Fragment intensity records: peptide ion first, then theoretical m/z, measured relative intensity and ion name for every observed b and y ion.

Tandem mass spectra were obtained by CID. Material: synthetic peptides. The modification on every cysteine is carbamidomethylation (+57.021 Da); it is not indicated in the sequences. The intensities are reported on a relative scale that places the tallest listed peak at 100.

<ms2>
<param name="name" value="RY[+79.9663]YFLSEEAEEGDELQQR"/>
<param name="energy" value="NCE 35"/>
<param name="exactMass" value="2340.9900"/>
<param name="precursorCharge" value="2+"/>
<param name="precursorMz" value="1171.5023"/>
<moz>431.236 544.320 563.201 652.292 673.363 684.779 710.270 716.813 760.329 777.811 788.390 823.354 835.325 845.411 899.846 910.386 956.388 971.937 974.454 1020.417 1039.428 1084.446 1093.452 1103.496 1174.533 1239.508 1303.576 1368.551 1432.619 1497.593 1519.651 1554.615 1632.735 1669.642 1779.803 1798.684 1911.768</moz>
<intensity>7 28 5 1 100 1 7 2 3 4 9 30 1 68 3 5 17 3 56 4 35 2 3 28 4 26 37 55 14 64 26 12 11 94 7 19 13</intensity>
<assignment>"y3" "y4" "b3" "y11++" "y5" "b10++" "b4" "y12++" "y13++" "b12++" "y6" "b5" "b13++" "y7" "b14++" "b6" "b15++" "y16++" "y8" "b16++" "b7" "b17++" "y17++" "y9" "y10" "b9" "y11" "b10" "y12" "b11" "y13" "b12" "y14" "b13" "y15" "b14" "b15"</assignment>
</ms2>

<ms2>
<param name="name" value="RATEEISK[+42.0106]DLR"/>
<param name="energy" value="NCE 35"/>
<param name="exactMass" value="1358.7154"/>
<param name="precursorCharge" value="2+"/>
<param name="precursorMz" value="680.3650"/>
<moz>288.203 458.236 587.278 660.367 700.362 773.452 787.394 902.494 957.500 1072.527 1132.584 1185.611 1203.622</moz>
<intensity>55 4 5 1 3 5 2 6 3 100 1 3 4</intensity>
<assignment>"y2" "b4" "b5" "y5" "b6" "y6" "b7" "y7" "b8" "b9" "y9" "b10" "y10"</assignment>
</ms2>

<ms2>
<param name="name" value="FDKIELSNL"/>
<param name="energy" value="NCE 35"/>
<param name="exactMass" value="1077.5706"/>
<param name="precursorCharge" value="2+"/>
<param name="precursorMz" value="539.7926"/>
<moz>246.145 263.103 317.166 333.177 373.708 391.198 408.745 417.224 446.261 466.258 474.245 504.282 575.304 633.324 688.388 746.408 816.483 833.440 931.509 947.483</moz>
<intensity>20 11 2 41 4 17 6 3 49 13 69 38 19 65 15 100 44 54 9 29</intensity>
<assignment>"y2" "b2" "b5++" "y3" "b6++" "b3" "y7++" "b7++" "y4" "y8++" "b8++" "b4" "y5" "b5" "y6" "b6" "y7" "b7" "y8" "b8"</assignment>
</ms2>

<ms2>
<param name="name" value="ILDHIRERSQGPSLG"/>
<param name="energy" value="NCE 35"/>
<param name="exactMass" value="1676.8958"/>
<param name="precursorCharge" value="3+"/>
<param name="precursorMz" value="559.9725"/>
<moz>189.123 227.175 430.230 479.261 543.786 600.328 624.844 653.355 668.858 726.371 745.397 782.913 801.939</moz>
<intensity>2 2 1 1 2 4 5 6 13 64 100 23 18</intensity>
<assignment>"y2" "b2" "y5" "b4" "y10++" "y11++" "b10++" "b11++" "y12++" "y13++" "b13++" "y14++" "b14++"</assignment>
</ms2>

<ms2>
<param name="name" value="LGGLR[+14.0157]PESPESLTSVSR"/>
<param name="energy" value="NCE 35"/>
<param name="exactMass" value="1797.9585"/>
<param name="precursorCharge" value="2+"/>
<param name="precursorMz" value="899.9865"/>
<moz>341.218 361.219 412.735 439.733 448.251 461.261 488.259 511.335 549.299 569.299 596.296 608.388 625.841 644.823 662.383 676.364 719.880 729.881 737.430 749.415 769.415 786.423 812.931 814.934 824.462 843.444 878.458 975.511 1050.558 1062.543 1137.590 1191.585 1250.674 1288.638 1351.722 1438.754 1537.822 1624.854</moz>
<intensity>5 1 4 3 12 6 1 27 9 9 5 7 3 7 1 6 2 18 45 37 6 6 3 9 29 12 50 25 24 68 15 6 12 100 11 5 7 6</intensity>
<assignment>"b4" "y3" "b8++" "y8++" "y4" "b9++" "y9++" "b5" "y5" "b11++" "y11++" "b6" "b12++" "y12++" "y6" "b13++" "b14++" "y13++" "b7" "y7" "b15++" "y14++" "b16++" "y15++" "b8" "y16++" "y8" "y9" "b10" "y10" "b11" "y11" "b12" "y12" "b13" "b14" "b15" "b16"</assignment>
</ms2>

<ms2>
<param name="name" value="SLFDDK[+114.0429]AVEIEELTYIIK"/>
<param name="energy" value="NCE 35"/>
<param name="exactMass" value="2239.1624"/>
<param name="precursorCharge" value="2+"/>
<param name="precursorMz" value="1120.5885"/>
<moz>373.281 463.219 536.344 560.269 578.246 637.392 681.333 745.854 750.476 802.396 820.384 831.969 879.519 889.483 891.421 934.452 946.996 990.489 1008.561 1020.530 1047.536 1121.645 1232.616 1250.688 1349.756 1361.658 1420.793 1490.701 1603.785 1662.931 1704.833 1777.958 1867.896 1892.985 1980.980</moz>
<intensity>6 2 13 2 5 20 1 2 13 7 19 13 21 17 21 3 19 54 57 12 2 1 39 100 56 10 57 4 10 11 6 4 5 3 6</intensity>
<assignment>"y3" "b4" "y4" "b9++" "b5" "y5" "b11++" "b12++" "y6" "b13++" "b6" "y13++" "y7" "y14++" "b7" "b15++" "y15++" "b8" "y8" "y16++" "b17++" "y9" "b10" "y10" "y11" "b11" "y12" "b12" "b13" "y13" "b14" "y14" "b15" "y15" "b16"</assignment>
</ms2>

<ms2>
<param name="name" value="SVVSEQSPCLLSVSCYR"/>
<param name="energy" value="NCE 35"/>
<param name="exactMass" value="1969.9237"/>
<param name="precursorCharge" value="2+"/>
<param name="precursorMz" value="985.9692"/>
<moz>338.182 373.208 498.213 499.260 502.251 585.245 627.802 630.309 671.318 684.313 717.341 735.347 771.345 799.869 843.385 884.429 892.919 974.425 997.514 1087.509 1157.544 1200.593 1254.597 1287.625 1341.629 1386.693 1469.688 1473.725 1598.730 1633.756 1685.762 1796.819</moz>
<intensity>3 2 9 1 3 80 2 7 2 14 24 2 87 2 25 30 22 3 8 9 3 40 100 8 49 25 14 6 3 1 3 4</intensity>
<assignment>"y2" "b4" "y3" "y8++" "b5" "y4" "y10++" "b6" "y11++" "y5" "b7" "y12++" "y6" "y13++" "y14++" "y7" "y15++" "b9" "y8" "b10" "y9" "b11" "y10" "b12" "y11" "b13" "y12" "b14" "y13" "b15" "y14" "b16"</assignment>
</ms2>

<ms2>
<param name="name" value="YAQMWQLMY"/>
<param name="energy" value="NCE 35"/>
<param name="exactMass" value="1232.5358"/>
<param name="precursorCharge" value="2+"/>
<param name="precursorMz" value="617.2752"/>
<moz>182.081 235.108 313.122 363.166 426.206 494.207 554.264 680.286 740.344 808.345 871.384 921.429 1052.469</moz>
<intensity>20 1 17 14 34 26 100 83 33 47 9 46 93</intensity>
<assignment>"y1" "b2" "y2" "b3" "y3" "b4" "y4" "b5" "y5" "b6" "y6" "b7" "b8"</assignment>
</ms2>

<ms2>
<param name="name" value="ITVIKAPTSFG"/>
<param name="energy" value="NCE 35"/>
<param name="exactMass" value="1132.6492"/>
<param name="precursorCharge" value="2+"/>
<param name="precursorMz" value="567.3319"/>
<moz>215.139 223.108 310.140 314.207 411.187 427.292 456.282 460.266 508.240 510.790 529.816 555.386 579.277 626.424 707.372 723.476 820.456 824.524 911.556 919.525 1020.572</moz>
<intensity>21 6 3 10 3 22 4 42 19 17 28 17 21 21 47 3 63 8 18 100 6</intensity>
<assignment>"b2" "y2" "y3" "b3" "y4" "b4" "b9++" "y9++" "y5" "y10++" "b10++" "b5" "y6" "b6" "y7" "b7" "y8" "b8" "b9" "y9" "y10"</assignment>
</ms2>

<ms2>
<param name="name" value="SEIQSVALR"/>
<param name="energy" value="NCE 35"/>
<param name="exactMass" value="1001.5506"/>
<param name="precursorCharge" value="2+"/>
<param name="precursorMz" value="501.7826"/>
<moz>175.119 217.082 288.203 330.166 337.203 359.240 393.745 458.225 545.257 644.325 673.399 715.362 786.483 828.446</moz>
<intensity>8 47 19 32 2 56 91 48 100 17 91 9 66 9</intensity>
<assignment>"y1" "b2" "y2" "b3" "y6++" "y3" "y7++" "b4" "b5" "b6" "y6" "b7" "y7" "b8"</assignment>
</ms2>

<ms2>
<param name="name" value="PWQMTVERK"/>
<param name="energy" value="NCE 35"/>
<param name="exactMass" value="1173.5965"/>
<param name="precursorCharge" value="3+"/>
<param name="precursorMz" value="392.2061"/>
<moz>147.113 152.111 216.632 266.166 284.139 303.214 316.690 382.210 412.198 432.257 446.239 514.753 531.325 539.279 543.238 632.373 644.286 743.354 763.413 872.397</moz>
<intensity>4 16 2 15 29 14 13 10 33 80 32 19 83 100 31 24 16 1 10 3</intensity>
<assignment>"y1" "y2++" "y3++" "y4++" "b2" "y2" "y5++" "y6++" "b3" "y3" "y7++" "b8++" "y4" "y8++" "b4" "y5" "b5" "b6" "y6" "b7"</assignment>
</ms2>

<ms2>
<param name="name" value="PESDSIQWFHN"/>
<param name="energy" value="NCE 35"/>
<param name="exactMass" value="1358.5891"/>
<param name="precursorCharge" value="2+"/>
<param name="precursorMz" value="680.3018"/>
<moz>227.103 270.120 314.135 417.188 429.162 466.225 516.194 567.254 603.267 614.275 629.278 631.775</moz>
<intensity>24 30 20 34 60 7 16 9 100 99 28 10</intensity>
<assignment>"b2" "y2" "b3" "y3" "b4" "y7++" "b5" "y9++" "y4" "b10++" "b6" "y10++"</assignment>
</ms2>

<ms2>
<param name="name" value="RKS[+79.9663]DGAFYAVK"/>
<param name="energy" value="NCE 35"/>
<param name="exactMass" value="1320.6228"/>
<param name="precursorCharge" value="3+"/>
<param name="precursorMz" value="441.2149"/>
<moz>143.105 147.113 226.604 240.644 246.181 284.118 285.203 312.629 314.179 317.218 348.147 349.697 378.208 421.681 435.721 452.202 480.282 503.213 519.221 538.732 567.229 583.268 588.266 624.250 627.350 695.287 698.387 755.409 870.436 1076.456</moz>
<intensity>7 20 15 9 10 58 42 7 19 16 6 4 4 16 100 5 49 10 3 49 9 7 19 3 69 7 16 33 4 2</intensity>
<assignment>"b2++" "y1" "b3++" "y4++" "y2" "b4++" "b2" "b5++" "y5++" "y3" "b6++" "y6++" "y7++" "b7++" "y8++" "b3" "y4" "b8++" "y9++" "b9++" "b4" "y10++" "b10++" "b5" "y5" "b6" "y6" "y7" "y8" "b9"</assignment>
</ms2>

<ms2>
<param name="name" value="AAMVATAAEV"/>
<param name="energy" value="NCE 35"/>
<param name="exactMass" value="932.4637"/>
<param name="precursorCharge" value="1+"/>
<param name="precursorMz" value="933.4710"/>
<moz>373.190 444.228 490.251 545.275 561.288 616.312 660.356 687.349 791.397 816.392 862.434</moz>
<intensity>2 4 2 6 3 15 3 37 3 100 1</intensity>
<assignment>"b4" "b5" "y5" "b6" "y6" "b7" "y7" "b8" "y8" "b9" "y9"</assignment>
</ms2>